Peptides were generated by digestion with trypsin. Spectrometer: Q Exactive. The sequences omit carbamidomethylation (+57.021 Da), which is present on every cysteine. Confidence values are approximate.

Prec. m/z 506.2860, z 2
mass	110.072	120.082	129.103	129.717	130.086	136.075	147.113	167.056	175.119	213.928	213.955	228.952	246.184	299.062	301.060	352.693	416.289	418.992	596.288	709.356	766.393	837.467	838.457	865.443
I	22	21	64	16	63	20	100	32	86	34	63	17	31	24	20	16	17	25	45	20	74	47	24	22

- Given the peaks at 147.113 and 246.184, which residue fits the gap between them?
  Observed 99.071, residue mass 99.068, matched to valine (V).

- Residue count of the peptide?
  The peptide has 8 residues.

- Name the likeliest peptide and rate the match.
  RFYELGVK
P(correct): 0.98

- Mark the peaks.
  147.113 y1 | 766.393 b6 | 129.103 y1-H2O | 130.086 y1-NH3 | 837.467 a7 | 596.288 b4 | 246.184 y2 | 865.443 b7 | 120.082 imm(F) | 136.075 imm(Y) | 709.356 b5 | 416.289 y4

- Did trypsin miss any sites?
  The chain stayed uncut after R1, which makes 1.

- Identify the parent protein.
  Isocitrate lyase 2 (icl2, Q8VJU4), residues 294 to 301.

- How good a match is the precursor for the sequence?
  The deviation from the calculated m/z of 506.2847 is +2.5 ppm.

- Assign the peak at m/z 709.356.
  m/z 709.356 corresponds to b5, i.e. the first 5 residues (RFYEL), charge 1+.